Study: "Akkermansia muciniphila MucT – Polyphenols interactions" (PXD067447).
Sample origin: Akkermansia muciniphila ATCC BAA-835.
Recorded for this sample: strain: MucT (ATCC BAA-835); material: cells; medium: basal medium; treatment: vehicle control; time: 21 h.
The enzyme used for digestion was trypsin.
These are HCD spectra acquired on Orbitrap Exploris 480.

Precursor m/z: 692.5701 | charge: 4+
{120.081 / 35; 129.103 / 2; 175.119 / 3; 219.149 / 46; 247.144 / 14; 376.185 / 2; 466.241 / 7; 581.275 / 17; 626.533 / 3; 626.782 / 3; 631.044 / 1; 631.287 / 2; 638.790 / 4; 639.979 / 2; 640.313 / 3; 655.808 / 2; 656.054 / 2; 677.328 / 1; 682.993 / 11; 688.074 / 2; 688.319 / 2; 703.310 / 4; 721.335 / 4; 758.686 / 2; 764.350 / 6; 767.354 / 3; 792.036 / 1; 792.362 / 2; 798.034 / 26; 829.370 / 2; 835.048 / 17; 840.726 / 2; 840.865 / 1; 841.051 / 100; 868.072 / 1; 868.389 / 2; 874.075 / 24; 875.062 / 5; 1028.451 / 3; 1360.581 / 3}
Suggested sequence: FVETEDEREVKEDGYFRGDSGFR, secure
Molecular formula: C120H175N33O43 | Mass error: -0.3 ppm | Bond coverage: 13 of 22 | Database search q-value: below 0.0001
Labelled peaks: 120.081 = imm(F); 175.119 = y1; 219.149 = a2; 247.144 = b2; 376.185 = b3; 466.241 = y4; 581.275 = y5; 638.790 = y11(2+); 639.979 = y16(3+); 640.313 = y16(3+) iso1; 655.808 = y22(4+); 656.054 = y22(4+) iso1; 682.993 = y17(3+); 688.074 = prec-18(4+); 688.319 = prec-17(4+); 703.310 = y12(2+); 721.335 = y18(3+); 764.350 = y19(3+); 767.354 = y13(2+); 798.034 = y20(3+); 841.051 = y21(3+); 874.075 = y22(3+)